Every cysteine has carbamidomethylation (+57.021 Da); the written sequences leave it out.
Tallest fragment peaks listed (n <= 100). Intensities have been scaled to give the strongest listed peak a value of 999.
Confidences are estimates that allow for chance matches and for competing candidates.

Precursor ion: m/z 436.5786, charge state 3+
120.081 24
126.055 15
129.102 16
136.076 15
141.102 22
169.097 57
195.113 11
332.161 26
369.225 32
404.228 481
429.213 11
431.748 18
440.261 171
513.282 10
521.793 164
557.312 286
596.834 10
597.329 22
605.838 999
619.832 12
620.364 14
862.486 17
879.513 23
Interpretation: PPAYPGSLRPPR
Match probability: 90%
Modifications: none
Calculated monoisotopic mass: 1306.7146 Da
Cleavages seen: 5 of 11
Neutral mass: 1306.714 Da
Peak identities: immonium Y 136.076, internal PA-CO 141.102, internal PA 169.097, b(2) 195.113, internal PAY 332.161, y(3) 369.225, y(11)+++ 404.228, b(4) 429.213, y(8)-NH3++ 431.748, y(8)++ 440.261, y(9)-NH3++ 513.282, y(9)++ 521.793, y(10)++ 557.312, y(11)-H2O++ 596.834, y(11)-NH3++ 597.329, y(11)++ 605.838, y(8)-NH3 862.486, y(8) 879.513

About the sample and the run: Experimental condition: run type: standard. The experiment used HCD for fragmentation. Source: synthetic peptides.